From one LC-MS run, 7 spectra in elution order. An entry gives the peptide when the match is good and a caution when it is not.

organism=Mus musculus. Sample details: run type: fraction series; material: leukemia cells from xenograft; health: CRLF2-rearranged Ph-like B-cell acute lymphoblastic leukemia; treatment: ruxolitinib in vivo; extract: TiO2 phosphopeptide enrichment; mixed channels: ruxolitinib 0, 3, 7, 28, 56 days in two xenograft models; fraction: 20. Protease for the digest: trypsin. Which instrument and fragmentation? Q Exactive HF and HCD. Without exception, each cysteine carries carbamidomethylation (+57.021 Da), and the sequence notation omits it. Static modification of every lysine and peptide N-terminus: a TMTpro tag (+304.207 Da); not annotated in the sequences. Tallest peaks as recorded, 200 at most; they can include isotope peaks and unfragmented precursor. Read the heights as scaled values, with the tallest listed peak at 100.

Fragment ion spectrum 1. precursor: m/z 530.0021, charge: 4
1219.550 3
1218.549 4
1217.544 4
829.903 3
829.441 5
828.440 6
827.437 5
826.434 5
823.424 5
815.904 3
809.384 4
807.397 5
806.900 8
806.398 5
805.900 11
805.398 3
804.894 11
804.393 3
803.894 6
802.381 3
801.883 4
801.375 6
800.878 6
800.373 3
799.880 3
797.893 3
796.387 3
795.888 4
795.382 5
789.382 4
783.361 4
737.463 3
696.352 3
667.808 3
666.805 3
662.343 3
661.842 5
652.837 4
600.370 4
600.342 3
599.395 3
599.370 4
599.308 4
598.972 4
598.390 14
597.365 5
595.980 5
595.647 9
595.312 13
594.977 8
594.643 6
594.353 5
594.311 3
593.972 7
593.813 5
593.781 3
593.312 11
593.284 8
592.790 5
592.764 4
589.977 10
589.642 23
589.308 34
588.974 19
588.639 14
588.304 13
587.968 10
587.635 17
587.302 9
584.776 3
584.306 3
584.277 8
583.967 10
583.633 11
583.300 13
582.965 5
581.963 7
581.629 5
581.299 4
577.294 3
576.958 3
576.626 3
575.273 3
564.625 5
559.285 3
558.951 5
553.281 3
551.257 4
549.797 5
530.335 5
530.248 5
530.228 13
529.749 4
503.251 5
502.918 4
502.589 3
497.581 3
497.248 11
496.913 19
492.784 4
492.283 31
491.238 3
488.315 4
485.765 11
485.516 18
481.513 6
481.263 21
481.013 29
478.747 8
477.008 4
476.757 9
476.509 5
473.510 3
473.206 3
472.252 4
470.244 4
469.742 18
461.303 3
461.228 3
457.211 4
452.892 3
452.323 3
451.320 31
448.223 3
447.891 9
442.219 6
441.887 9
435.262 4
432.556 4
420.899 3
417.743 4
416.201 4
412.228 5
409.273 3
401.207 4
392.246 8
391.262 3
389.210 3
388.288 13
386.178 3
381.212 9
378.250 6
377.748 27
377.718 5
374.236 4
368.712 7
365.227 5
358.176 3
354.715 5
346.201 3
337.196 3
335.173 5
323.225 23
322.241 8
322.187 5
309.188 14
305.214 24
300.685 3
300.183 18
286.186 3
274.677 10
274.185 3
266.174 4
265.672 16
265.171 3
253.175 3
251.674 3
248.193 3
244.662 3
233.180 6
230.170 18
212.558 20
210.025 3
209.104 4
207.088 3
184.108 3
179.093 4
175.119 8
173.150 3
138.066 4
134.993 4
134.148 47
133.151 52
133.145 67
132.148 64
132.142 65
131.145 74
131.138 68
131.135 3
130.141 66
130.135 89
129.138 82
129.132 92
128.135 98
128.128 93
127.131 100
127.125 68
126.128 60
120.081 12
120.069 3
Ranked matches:
1) SRS[+79.9663]HS[+79.9663]DNDRFK [toss-up, 50%]
2) S[+79.9663]RSHS[+79.9663]DNDRFK [toss-up, 40%]
3) S[+79.9663]RS[+79.9663]HSDNDRFK [long shot, 5%]
The site of the modification is ambiguous.
Organism: Mus musculus
Fragment annotation for the leading candidate: 120.081 immonium F; 126.128 reporter; 127.125 reporter; 127.131 reporter; 128.128 reporter; 128.135 reporter; 129.132 reporter; 129.138 reporter; 130.135 reporter; 130.141 reporter; 131.135 reporter; 131.138 reporter; 131.145 reporter; 132.142 reporter; 132.148 reporter; 133.145 reporter; 133.151 reporter; 134.148 reporter; 265.672 b(2)-18^2+; 266.174 b(2)-18^2+ M+1; 274.677 b(2)^2+; 305.214 tag ion; 309.188 b(3)-98^2+; 358.176 b(3)^2+; 377.718 b(4)-98^2+; 377.748 y(3)^2+; 378.250 y(3)^2+ M+1; 386.178 int. NDR; 392.246 b(1); 435.262 y(4)^2+; 451.320 y(1); 452.323 y(1) M+1; 492.283 y(5)^2+; 492.784 y(5)^2+ M+1; 549.797 y(6)^2+; 598.390 y(2); 652.837 y(8)-98^2+; 737.463 y(3)-17

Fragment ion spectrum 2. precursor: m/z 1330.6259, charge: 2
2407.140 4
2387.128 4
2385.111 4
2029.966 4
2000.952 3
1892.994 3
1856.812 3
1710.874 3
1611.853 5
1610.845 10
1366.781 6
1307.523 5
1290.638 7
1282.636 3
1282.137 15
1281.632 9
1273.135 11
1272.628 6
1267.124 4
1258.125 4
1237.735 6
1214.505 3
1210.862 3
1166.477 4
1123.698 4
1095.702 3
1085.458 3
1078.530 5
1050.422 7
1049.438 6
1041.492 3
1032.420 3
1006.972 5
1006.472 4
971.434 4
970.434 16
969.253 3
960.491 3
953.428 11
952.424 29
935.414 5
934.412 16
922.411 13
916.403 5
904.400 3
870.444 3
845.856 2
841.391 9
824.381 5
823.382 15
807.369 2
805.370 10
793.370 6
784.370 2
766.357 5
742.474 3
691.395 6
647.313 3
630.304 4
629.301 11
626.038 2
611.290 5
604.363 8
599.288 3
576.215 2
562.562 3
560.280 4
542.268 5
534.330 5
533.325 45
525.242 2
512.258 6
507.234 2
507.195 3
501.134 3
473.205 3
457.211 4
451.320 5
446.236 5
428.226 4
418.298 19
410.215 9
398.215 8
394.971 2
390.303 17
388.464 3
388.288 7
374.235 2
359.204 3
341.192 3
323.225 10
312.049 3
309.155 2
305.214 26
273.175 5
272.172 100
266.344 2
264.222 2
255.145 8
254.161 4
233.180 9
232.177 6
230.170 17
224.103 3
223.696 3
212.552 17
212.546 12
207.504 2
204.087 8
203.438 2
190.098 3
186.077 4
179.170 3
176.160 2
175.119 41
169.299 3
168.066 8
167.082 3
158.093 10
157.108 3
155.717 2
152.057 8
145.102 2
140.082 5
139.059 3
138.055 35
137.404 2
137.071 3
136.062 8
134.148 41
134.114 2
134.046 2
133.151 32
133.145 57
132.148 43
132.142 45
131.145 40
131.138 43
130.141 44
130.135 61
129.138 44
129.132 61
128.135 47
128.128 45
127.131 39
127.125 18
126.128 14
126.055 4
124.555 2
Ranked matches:
1) IDASKNEEDEGHS[+79.9663]NSSPR [likely, 65%]
2) IDASKNEEDEGHSNSS[+79.9663]PR [long shot, 25%]
3) IDASKNEEDEGHSNS[+79.9663]SPR [long shot, 5%]
The site of the modification is ambiguous.
Organism: Mus musculus
Fragment annotation for the leading candidate: 126.128 reporter; 127.125 reporter; 127.131 reporter; 128.128 reporter; 128.135 reporter; 129.132 reporter; 129.138 reporter; 130.135 reporter; 130.141 reporter; 131.138 reporter; 131.145 reporter; 132.142 reporter; 132.148 reporter; 133.145 reporter; 133.151 reporter; 134.148 reporter; 157.108 y(1)-18; 158.093 y(1)-17; 175.119 y(1); 254.161 y(2)-18; 255.145 y(2)-17; 272.172 y(2); 273.175 y(2) M+1; 305.214 tag ion; 341.192 y(3)-18; 359.204 y(3); 390.303 a(1); 418.298 b(1); 428.226 y(4)-18; 446.236 y(4); 533.325 b(2); 534.330 b(2) M+1; 542.268 y(5)-18; 560.280 y(5); 604.363 b(3); 629.301 y(6)-98; 630.304 y(6)-98 M+1; 691.395 b(4); 766.357 y(7)-98; 823.382 y(8)-98; 824.381 y(8)-98 M+1; 870.444 b(10)^2+; 952.424 y(9)-98; 953.428 y(9)-98 M+1; 1095.702 a(5); 1123.698 b(5); 1237.735 b(6); 1281.632 precursor-98^2+; 1282.137 precursor-98^2+ M+1; 1282.636 precursor-98^2+ M+2; 1366.781 b(7); 1610.845 b(9); 1611.853 b(9) M+1; 2029.966 y(16)-98

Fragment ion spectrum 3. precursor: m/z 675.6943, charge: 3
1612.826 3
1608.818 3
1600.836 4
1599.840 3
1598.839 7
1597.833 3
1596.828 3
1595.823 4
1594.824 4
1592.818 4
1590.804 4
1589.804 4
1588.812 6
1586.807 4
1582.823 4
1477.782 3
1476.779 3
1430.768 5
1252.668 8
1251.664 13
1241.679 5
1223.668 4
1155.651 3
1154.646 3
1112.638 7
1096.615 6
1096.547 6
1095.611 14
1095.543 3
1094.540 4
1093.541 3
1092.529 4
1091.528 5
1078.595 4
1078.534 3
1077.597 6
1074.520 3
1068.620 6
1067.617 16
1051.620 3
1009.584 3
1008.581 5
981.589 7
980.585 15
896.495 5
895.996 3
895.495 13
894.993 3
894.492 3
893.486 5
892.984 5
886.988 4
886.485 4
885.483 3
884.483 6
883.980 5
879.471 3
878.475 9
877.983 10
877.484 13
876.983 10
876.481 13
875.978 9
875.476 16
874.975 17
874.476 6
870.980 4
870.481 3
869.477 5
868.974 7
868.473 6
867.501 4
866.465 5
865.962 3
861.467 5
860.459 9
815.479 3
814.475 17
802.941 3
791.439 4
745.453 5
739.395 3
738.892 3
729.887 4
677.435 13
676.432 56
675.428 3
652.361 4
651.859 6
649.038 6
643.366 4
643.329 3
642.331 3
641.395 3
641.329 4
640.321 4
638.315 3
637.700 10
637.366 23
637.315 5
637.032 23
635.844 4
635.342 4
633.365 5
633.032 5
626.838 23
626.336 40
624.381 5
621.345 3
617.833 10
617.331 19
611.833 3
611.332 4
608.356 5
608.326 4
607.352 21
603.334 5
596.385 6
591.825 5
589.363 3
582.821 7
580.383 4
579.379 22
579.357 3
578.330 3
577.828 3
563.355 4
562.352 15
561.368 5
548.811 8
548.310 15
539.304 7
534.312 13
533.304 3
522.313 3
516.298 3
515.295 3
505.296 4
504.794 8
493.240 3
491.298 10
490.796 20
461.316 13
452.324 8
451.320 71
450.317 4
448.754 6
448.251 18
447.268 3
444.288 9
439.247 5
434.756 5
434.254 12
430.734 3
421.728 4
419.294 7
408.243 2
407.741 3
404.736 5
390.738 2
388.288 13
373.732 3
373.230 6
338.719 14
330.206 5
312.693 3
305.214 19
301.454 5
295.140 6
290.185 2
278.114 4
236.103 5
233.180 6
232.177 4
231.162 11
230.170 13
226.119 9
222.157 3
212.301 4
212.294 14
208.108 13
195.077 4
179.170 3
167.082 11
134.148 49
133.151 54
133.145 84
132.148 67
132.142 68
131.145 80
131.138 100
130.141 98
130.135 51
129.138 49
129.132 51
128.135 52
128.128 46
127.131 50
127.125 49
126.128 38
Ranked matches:
1) RYPSSISSS[+79.9663]PQK [very likely, 95%]
Calculated mass: 2024.0589 Da
Precursor error: +1.1 ppm
Fragment annotation: 126.128 reporter; 127.125 reporter; 127.131 reporter; 128.128 reporter; 128.135 reporter; 129.132 reporter; 129.138 reporter; 130.135 reporter; 130.141 reporter; 131.138 reporter; 131.145 reporter; 132.142 reporter; 132.148 reporter; 133.145 reporter; 133.151 reporter; 134.148 reporter; 226.119 int. PQ; 231.162 b(1)^2+; 305.214 tag ion; 312.693 b(2)^2+; 330.206 y(3)-17^2+; 338.719 y(3)^2+; 373.230 y(4)-98^2+; 373.732 y(4)-98^2+ M+1; 404.736 b(4)^2+; 439.247 b(5)-18^2+; 448.251 b(5)^2+; 448.754 b(5)^2+ M+1; 451.320 y(1); 452.324 y(1) M+1; 461.316 b(1); 504.794 b(6)^2+; 505.296 b(6)^2+ M+1; 539.304 b(7)-18^2+; 548.310 b(7)^2+; 548.811 b(7)^2+ M+1; 561.368 y(2)-18; 562.352 y(2)-17; 563.355 y(2)-17 M+1; 579.379 y(2); 580.383 y(2) M+1; 582.821 b(8)-18^2+; 591.825 b(8)^2+; 596.385 a(2); 607.352 b(2)-17; 608.356 b(2)-17 M+1; 624.381 b(2); 626.336 b(9)-98^2+; 626.838 b(9)-98^2+ M+1; 738.892 b(11)-98^2+; 739.395 b(11)-98^2+ M+1; 745.453 y(4)-98; 791.439 b(4)-17; 867.501 a(5); 895.495 b(5); 896.495 b(5) M+1; 980.585 a(6); 981.589 a(6) M+1; 1008.581 b(6); 1009.584 b(6) M+1; 1067.617 a(7); 1068.620 a(7) M+1; 1077.597 b(7)-18; 1078.595 b(7)-18 M+1; 1095.611 b(7); 1096.615 b(7) M+1; 1251.664 b(9)-98; 1252.668 b(9)-98 M+1; 1476.779 b(11)-98; 1477.782 b(11)-98 M+1

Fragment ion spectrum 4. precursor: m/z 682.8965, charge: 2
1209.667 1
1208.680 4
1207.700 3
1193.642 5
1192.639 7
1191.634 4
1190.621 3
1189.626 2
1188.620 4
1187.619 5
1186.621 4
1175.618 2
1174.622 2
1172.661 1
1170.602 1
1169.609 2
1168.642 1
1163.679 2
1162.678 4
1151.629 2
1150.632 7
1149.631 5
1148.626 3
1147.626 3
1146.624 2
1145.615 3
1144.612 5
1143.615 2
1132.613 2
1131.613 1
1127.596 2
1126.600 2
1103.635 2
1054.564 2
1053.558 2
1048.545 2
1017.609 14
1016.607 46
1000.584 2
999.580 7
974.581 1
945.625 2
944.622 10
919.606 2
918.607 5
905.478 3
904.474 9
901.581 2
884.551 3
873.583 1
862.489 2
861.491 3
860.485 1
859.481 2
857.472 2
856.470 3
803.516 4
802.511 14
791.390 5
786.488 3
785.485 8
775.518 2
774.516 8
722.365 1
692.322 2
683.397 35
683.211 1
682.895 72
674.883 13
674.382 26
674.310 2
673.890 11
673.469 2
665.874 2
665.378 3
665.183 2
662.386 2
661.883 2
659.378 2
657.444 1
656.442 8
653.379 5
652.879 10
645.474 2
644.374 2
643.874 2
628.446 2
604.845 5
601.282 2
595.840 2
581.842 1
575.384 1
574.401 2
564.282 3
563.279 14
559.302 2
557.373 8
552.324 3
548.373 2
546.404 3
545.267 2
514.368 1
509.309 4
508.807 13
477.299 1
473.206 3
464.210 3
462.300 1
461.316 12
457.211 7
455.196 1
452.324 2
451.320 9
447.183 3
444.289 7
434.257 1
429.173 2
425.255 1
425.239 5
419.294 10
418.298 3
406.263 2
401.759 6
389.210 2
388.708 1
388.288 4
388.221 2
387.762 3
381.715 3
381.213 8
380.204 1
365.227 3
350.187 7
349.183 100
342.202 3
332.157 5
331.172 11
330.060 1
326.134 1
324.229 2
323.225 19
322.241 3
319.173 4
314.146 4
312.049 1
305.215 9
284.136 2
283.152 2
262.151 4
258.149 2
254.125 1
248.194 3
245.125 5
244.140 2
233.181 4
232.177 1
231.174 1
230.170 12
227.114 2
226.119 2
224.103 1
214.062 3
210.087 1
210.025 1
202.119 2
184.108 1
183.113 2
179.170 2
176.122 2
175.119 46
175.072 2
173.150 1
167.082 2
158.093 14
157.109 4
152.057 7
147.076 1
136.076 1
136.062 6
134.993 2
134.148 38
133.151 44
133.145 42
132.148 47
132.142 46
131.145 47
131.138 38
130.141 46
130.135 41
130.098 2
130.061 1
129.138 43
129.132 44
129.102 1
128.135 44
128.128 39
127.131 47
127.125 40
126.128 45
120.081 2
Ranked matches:
1) RLVEVDSSR [near certain, 99%]
Calculated mass: 1363.7744 Da
Precursor error: +3.0 ppm
Organism: Mus musculus
Fragment annotation: 126.128 reporter; 127.125 reporter; 127.131 reporter; 128.128 reporter; 128.135 reporter; 129.132 reporter; 129.138 reporter; 130.135 reporter; 130.141 reporter; 131.138 reporter; 131.145 reporter; 132.142 reporter; 132.148 reporter; 133.145 reporter; 133.151 reporter; 134.148 reporter; 147.076 int. SS-28; 157.109 y(1)-18; 158.093 y(1)-17; 175.072 int. SS; 175.119 y(1); 176.122 y(1) M+1; 244.140 y(2)-18; 245.125 y(2)-17; 262.151 y(2); 305.215 tag ion; 331.172 y(3)-18; 332.157 y(3)-17; 342.202 int. LVE; 349.183 y(3); 350.187 y(3) M+1; 401.759 b(4)^2+; 447.183 y(4)-17; 461.316 b(1); 464.210 y(4); 508.807 b(6)^2+; 509.309 b(6)^2+ M+1; 545.267 y(5)-18; 546.404 a(2); 552.324 b(7)^2+; 557.373 b(2)-17; 563.279 y(5); 564.282 y(5) M+1; 574.401 b(2); 595.840 b(8)^2+; 645.474 a(3); 656.442 b(3)-17; 657.444 b(3)-17 M+1; 673.469 b(3); 673.890 precursor-18^2+; 674.310 y(6)-18; 674.382 precursor-17^2+; 674.883 precursor-17^2+ M+1; 682.895 precursor^2+; 683.397 precursor^2+ M+1; 692.322 y(6); 774.516 a(4); 775.518 a(4) M+1; 785.485 b(4)-17; 786.488 b(4)-17 M+1; 791.390 y(7); 802.511 b(4); 803.516 b(4) M+1; 873.583 a(5); 884.551 b(5)-17; 901.581 b(5); 904.474 y(8); 905.478 y(8) M+1; 999.580 b(6)-17; 1000.584 b(6)-17 M+1; 1016.607 b(6); 1017.609 b(6) M+1; 1103.635 b(7); 1172.661 b(8)-18

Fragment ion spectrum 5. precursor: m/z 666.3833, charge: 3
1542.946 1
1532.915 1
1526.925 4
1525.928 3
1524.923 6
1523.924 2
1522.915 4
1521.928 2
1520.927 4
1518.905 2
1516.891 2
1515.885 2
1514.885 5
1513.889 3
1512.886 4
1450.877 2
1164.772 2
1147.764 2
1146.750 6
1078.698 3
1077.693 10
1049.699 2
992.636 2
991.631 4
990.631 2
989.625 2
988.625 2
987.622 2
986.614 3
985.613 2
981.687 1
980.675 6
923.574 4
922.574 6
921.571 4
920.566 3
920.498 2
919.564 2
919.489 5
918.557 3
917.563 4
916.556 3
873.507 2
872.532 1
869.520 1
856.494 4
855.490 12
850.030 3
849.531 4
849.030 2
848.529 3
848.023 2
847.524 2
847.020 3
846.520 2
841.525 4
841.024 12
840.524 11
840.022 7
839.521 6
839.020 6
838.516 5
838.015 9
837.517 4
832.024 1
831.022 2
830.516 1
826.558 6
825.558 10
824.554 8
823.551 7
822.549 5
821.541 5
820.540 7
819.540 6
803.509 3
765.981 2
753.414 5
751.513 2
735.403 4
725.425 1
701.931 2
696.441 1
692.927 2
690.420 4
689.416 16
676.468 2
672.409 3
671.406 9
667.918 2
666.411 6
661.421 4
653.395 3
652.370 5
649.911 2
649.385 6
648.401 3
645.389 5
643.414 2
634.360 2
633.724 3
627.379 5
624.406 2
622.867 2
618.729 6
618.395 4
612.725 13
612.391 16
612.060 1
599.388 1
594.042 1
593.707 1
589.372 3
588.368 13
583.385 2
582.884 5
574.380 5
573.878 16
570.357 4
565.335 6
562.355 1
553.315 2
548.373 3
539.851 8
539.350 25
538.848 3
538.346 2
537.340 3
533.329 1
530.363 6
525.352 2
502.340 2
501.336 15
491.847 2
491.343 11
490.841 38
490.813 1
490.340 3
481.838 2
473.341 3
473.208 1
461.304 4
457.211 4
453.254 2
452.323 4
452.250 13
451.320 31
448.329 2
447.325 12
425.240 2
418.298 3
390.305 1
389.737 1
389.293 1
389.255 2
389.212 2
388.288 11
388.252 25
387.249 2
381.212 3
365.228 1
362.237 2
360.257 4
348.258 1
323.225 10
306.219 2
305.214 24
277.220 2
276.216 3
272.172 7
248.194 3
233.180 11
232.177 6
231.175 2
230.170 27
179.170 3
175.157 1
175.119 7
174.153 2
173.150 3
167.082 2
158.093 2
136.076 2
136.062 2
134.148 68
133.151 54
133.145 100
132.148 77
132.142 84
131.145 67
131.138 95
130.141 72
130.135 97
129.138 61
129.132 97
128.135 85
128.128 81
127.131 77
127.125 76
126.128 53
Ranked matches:
1) M[+15.9949]ISTPS[+79.9663]PKK [near certain, 99%]
Calculated mass: 1996.1250 Da
Precursor error: +1.5 ppm
Organism: Mus musculus
Fragment annotation: 126.128 reporter; 127.125 reporter; 127.131 reporter; 128.128 reporter; 128.135 reporter; 129.132 reporter; 129.138 reporter; 130.135 reporter; 130.141 reporter; 131.138 reporter; 131.145 reporter; 132.142 reporter; 132.148 reporter; 133.145 reporter; 133.151 reporter; 134.148 reporter; 305.214 tag ion; 306.219 tag ion M+1; 451.320 y(1); 452.250 b(1); 452.323 y(1) M+1; 453.254 b(1) M+1; 490.841 y(3)^2+; 491.343 y(3)^2+ M+1; 491.847 y(3)^2+ M+2; 501.336 b(2)-64; 502.340 b(2)-64 M+1; 525.352 y(4)-98^2+; 537.340 a(2); 565.335 b(2); 573.878 y(5)-98^2+; 574.380 y(5)-98^2+ M+1; 588.368 b(3)-64; 589.372 b(3)-64 M+1; 622.867 y(5)^2+; 624.406 y(6)-98^2+; 633.724 precursor-98^3+; 634.360 b(3)-18; 652.370 b(3); 689.416 b(4)-64; 690.420 b(4)-64 M+1; 735.403 b(4)-18; 753.414 b(4); 919.489 b(6)-98; 920.498 b(6)-98 M+1; 980.675 y(3); 981.687 y(3) M+1; 1049.699 y(4)-98; 1146.750 y(5)-98

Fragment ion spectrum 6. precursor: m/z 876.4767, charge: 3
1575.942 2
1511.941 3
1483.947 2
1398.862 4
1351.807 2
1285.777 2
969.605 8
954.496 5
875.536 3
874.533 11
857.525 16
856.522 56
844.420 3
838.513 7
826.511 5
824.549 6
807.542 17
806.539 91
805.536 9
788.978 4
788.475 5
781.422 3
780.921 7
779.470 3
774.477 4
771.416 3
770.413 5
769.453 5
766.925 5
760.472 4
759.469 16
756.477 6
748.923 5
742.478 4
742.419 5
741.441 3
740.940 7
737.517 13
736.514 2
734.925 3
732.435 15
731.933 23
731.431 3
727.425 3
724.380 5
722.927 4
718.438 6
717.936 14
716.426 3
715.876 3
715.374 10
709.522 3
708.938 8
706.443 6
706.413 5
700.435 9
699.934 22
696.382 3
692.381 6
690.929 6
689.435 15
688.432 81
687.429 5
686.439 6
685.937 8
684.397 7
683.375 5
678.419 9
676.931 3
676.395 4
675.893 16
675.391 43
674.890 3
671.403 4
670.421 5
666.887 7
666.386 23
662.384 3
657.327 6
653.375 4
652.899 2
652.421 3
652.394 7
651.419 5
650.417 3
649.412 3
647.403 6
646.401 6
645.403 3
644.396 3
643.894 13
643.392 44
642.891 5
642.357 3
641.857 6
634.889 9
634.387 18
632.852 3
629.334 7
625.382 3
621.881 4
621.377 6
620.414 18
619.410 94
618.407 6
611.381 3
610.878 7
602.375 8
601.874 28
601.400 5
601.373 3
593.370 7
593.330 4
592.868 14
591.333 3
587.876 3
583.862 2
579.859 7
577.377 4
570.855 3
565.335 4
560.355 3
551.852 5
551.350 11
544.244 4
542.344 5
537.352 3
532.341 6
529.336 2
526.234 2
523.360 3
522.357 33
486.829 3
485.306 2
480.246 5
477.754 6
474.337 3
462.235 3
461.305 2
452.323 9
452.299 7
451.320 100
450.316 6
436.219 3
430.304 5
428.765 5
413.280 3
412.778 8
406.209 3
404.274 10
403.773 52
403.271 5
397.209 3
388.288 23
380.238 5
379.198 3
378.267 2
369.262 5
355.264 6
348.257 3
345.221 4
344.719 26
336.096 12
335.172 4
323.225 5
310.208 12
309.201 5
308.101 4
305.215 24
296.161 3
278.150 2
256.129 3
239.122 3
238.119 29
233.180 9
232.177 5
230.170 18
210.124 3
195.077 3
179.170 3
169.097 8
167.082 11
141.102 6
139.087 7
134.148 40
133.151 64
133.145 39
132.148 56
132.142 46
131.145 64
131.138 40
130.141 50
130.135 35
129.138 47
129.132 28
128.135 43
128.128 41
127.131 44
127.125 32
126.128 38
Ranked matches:
1) KS[+79.9663]PPTTM[+15.9949]LLPAS[+79.9663]PAK [near certain, 98%]
Calculated mass: 2626.4028 Da
Precursor error: +2.1 ppm
Organism: Mus musculus
Fragment annotation: 126.128 reporter; 127.125 reporter; 127.131 reporter; 128.128 reporter; 128.135 reporter; 129.132 reporter; 129.138 reporter; 130.135 reporter; 130.141 reporter; 131.138 reporter; 131.145 reporter; 132.142 reporter; 132.148 reporter; 133.145 reporter; 133.151 reporter; 134.148 reporter; 141.102 int. PA-28; 169.097 int. PA; 278.150 int. PPT-18; 296.161 int. PPT; 305.215 tag ion; 310.208 y(3)^2+; 336.096 int. PAS[+79.9663]; 344.719 y(4)-98^2+; 345.221 y(4)-98^2+ M+1; 369.262 b(1)^2+; 380.238 y(5)-98^2+; 397.209 int. PPTT; 403.773 b(2)-98^2+; 404.274 b(2)-98^2+ M+1; 428.765 y(6)-98^2+; 451.320 y(1); 452.299 b(3)-98^2+; 452.323 y(1) M+1; 477.754 y(6)^2+; 485.306 y(7)-98^2+; 522.357 y(2); 523.360 y(2) M+1; 544.244 int. PPTTM[+15.9949]; 551.350 b(5)-98^2+; 551.852 b(5)-98^2+ M+1; 591.333 b(5)-18^2+; 601.400 y(3)-18; 601.874 b(6)-98^2+; 602.375 b(6)-98^2+ M+1; 619.410 y(3); 620.414 y(3) M+1; 641.857 b(6)-18^2+; 642.357 b(6)-18^2+ M+1; 657.327 int. PPTTM[+15.9949]L; 675.391 b(7)-98^2+; 675.893 b(7)-98^2+ M+1; 676.395 b(7)-98^2+ M+2; 688.432 y(4)-98; 689.435 y(4)-98 M+1; 709.522 a(1); 715.374 b(7)-18^2+; 715.876 b(7)-18^2+ M+1; 724.380 b(7)^2+; 731.933 b(8)-98^2+; 732.435 b(8)-98^2+ M+1; 737.517 b(1); 759.469 y(5)-98; 760.472 y(5)-98 M+1; 780.921 b(8)^2+; 781.422 b(8)^2+ M+1; 788.475 b(9)-98^2+; 788.978 b(9)-98^2+ M+1; 806.539 b(2)-98; 807.542 b(2)-98 M+1; 856.522 y(6)-98; 857.525 y(6)-98 M+1; 954.496 y(6); 969.605 y(7)-98; 1575.942 b(9)-98

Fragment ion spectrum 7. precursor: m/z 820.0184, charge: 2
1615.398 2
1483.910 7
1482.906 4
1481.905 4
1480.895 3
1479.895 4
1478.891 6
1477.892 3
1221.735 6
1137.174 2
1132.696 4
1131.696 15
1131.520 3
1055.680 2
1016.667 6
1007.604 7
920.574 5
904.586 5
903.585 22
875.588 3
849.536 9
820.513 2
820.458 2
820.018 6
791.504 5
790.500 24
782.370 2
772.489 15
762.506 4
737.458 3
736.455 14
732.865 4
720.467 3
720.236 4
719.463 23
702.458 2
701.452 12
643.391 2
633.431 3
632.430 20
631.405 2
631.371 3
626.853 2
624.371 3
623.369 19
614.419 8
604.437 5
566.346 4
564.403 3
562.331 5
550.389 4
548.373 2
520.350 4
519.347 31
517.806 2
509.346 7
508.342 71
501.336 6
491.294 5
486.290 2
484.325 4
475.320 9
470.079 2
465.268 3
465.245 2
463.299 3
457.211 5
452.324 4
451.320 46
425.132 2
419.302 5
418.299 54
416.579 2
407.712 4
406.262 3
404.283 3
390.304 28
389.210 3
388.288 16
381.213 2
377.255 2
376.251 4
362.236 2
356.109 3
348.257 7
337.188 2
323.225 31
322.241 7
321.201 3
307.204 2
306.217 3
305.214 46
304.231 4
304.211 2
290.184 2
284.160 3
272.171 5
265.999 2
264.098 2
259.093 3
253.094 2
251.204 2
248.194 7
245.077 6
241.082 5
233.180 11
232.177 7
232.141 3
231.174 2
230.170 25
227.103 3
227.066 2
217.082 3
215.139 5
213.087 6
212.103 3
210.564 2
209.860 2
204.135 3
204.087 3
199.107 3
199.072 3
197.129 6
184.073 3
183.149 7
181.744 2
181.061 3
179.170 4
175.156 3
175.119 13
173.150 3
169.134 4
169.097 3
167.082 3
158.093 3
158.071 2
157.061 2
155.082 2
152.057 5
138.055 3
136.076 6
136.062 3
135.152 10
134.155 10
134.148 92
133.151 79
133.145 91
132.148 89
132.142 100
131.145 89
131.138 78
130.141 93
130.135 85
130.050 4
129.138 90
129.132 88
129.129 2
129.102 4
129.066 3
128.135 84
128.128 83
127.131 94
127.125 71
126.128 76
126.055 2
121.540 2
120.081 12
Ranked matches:
1) LTLSALLDGK [very likely, 95%]
Calculated mass: 1638.0213 Da
Precursor error: +0.6 ppm
Fragment annotation: 126.128 reporter; 127.125 reporter; 127.131 reporter; 128.128 reporter; 128.135 reporter; 129.129 reporter; 129.132 reporter; 129.138 reporter; 130.135 reporter; 130.141 reporter; 131.138 reporter; 131.145 reporter; 132.142 reporter; 132.148 reporter; 133.145 reporter; 133.151 reporter; 134.148 reporter; 134.155 reporter; 135.152 reporter; 197.129 int. TL-18; 215.139 int. TL; 305.214 tag ion; 306.217 tag ion M+1; 390.304 a(1); 418.299 b(1); 419.302 b(1) M+1; 451.320 y(1); 452.324 y(1) M+1; 501.336 b(2)-18; 508.342 y(2); 509.346 y(2) M+1; 519.347 b(2); 520.350 b(2) M+1; 604.437 a(3); 614.419 b(3)-18; 623.369 y(3); 624.371 y(3) M+1; 632.430 b(3); 633.431 b(3) M+1; 701.452 b(4)-18; 702.458 b(4)-18 M+1; 719.463 b(4); 720.467 b(4) M+1; 736.455 y(4); 737.458 y(4) M+1; 762.506 a(5); 772.489 b(5)-18; 790.500 b(5); 791.504 b(5) M+1; 820.018 precursor^2+; 820.513 precursor^2+ M+1; 849.536 y(5); 875.588 a(6); 903.585 b(6); 904.586 b(6) M+1; 920.574 y(6); 1007.604 y(7); 1016.667 b(7); 1131.696 b(8); 1132.696 b(8) M+1; 1221.735 y(9)